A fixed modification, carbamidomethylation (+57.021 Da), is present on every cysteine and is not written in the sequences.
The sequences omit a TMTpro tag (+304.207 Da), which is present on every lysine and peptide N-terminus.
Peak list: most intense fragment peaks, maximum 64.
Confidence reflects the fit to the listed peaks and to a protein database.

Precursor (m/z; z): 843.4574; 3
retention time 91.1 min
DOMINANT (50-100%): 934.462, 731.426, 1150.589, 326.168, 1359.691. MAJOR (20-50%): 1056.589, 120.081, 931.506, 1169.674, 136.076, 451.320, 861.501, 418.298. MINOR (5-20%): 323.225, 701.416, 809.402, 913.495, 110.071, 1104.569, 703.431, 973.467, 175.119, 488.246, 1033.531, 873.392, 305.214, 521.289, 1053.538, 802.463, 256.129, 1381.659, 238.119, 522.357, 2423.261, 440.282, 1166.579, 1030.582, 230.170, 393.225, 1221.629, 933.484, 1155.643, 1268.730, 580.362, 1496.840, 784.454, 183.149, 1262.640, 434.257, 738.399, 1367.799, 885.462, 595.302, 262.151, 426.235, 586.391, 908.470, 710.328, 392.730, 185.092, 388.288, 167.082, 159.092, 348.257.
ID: ESPLPIDIPSAAVPSYVPESR [0.99]
Elemental formula: C108[13C]7H183N25[15N]2O36; Theoretical neutral mass: 2527.3495 Da; Mass error: +0.4 ppm; Species: Rattus norvegicus; Measured neutral mass: 2527.350 Da; Order taken from the database: P3-L4, P5-D7, S10-A11, P14-V17, P18-E19
Annotation: {"175.119": "y1", "262.151": "y2", "488.246": "y4", "934.462": "y8", "1033.531": "y9", "1104.569": "y10", "1262.640": "y12", "1359.691": "y13", "434.257": "b1", "521.289": "b2", "731.426": "b4", "1056.589": "b7", "1169.674": "b8", "703.431": "a4", "238.119": "int(PSA-H2O)", "256.129": "int(PSA)", "326.168": "int(PID)", "426.235": "int(PSAAV)", "136.076": "immonium Y", "305.214": "cleaved tag"}

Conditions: Biological source: Rattus norvegicus. Sample details: material: hippocampus; time: young adult (8 weeks old at start); tmt mix: ethanol gavage and water gavage rats; fraction: 23. Digestion: trypsin. Instrument of acquisition: Q Exactive HF.